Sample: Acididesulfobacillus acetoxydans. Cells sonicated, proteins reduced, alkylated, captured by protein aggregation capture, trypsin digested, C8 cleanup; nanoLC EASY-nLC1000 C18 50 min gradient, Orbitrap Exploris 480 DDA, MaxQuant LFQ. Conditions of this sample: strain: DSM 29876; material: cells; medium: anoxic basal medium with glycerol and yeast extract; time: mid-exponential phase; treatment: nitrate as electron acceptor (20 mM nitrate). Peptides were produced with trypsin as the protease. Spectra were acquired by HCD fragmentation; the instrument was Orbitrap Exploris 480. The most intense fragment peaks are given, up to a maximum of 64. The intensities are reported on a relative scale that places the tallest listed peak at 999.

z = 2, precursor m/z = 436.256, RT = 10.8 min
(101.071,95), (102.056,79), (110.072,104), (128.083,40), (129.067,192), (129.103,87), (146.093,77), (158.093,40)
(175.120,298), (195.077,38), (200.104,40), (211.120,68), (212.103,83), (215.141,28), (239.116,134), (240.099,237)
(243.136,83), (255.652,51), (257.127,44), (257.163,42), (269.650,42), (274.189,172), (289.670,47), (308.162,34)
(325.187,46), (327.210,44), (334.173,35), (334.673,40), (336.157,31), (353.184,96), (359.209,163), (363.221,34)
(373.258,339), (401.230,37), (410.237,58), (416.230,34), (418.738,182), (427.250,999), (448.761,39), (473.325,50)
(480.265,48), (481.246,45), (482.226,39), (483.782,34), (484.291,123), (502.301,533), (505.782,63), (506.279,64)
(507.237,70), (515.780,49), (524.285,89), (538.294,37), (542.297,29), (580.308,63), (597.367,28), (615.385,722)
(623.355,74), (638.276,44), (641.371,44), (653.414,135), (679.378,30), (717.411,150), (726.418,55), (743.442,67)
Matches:
  QQLEVVR, 99%
PTMs: none | Chemical formula: C37H66N12O12 | Matched intensity: 63% | Source protein: Uncharacterized protein (DEACI_0346, A0A8S0X0A2) | Protein positions: 156-162 | Protein's organism: Acididesulfobacillus acetoxydans
Fragment assignments: 101.07 -> a1, 102.06 -> imm E, 158.09 -> y1-NH3, 175.12 -> y1, 215.14 -> int LE-CO, 239.12 -> b2-H2O, 240.10 -> b2-NH3, 243.14 -> int LE, 257.13 -> b2, 257.16 -> y2-NH3, 274.19 -> y2, 353.18 -> b3-NH3, 363.22 -> y6-H2O++, 373.26 -> y3, 427.25 -> precursor-H2O++, 481.25 -> b4-H2O, 482.23 -> b4-NH3, 484.29 -> y4-H2O, 502.30 -> y4, 580.31 -> b5-H2O, 615.39 -> y5, 679.38 -> b6-H2O, 726.42 -> y6-NH3, 743.44 -> y6
Looks chimeric with: RFPHEMSGGMR (3+), giving 401.23 -> b3, 507.24 -> y5, 538.29 -> b4, 638.28 -> y6